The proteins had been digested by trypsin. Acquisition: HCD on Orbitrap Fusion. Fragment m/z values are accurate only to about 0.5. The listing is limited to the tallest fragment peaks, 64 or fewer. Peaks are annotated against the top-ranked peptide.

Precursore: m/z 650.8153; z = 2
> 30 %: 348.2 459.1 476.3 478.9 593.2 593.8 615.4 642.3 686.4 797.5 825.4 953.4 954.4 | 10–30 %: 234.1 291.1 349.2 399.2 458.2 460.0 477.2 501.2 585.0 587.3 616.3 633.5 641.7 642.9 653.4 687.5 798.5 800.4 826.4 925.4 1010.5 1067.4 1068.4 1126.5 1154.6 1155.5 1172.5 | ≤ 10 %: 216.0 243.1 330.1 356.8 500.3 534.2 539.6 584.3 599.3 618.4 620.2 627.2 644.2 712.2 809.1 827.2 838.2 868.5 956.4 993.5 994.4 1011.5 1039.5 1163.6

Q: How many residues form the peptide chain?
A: Its length is 12 residues.

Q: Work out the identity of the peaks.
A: 234.1 (y2), 291.1 (y3), 348.2 (y4), 476.3 (y5), 686.4 (y7), 800.4 (y8), 478.9 (y9^2), 593.2 (y11^2), 501.2 (b4), 615.4 (b5), 712.2 (b6), 356.8 (b6^2), 825.4 (b7), 953.4 (b8), 1010.5 (b9), 1067.4 (b10), 1154.6 (b11), 330.1 (y4-H2O), 458.2 (y5-H2O), 993.5 (b9-NH3), 587.3 (a5), 1039.5 (a10), 1126.5 (a11), 641.7 (parent-H2O^2), 477.2 (y5 iso1), 616.3 (b5 iso1), 687.5 (y7 iso1), 826.4 (b7 iso1), 954.4 (b8 iso1), 1011.5 (b9 iso1), 1068.4 (b10 iso1), 1155.5 (b11 iso1)

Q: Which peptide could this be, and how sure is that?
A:
  DNDRNPIQGGSK	99%

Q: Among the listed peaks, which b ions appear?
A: b4, b5, b6, b7, b8, b9, b10 and b11.

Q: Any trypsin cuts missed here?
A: After R4; 1 in total.

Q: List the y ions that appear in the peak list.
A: y2, y3, y4, y5, y7, y8, y9 and y11.

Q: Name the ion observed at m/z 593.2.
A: m/z 593.2 is identified as y11^2, representing the last 11 residues (NDRNPIQGGSK), charge 2+.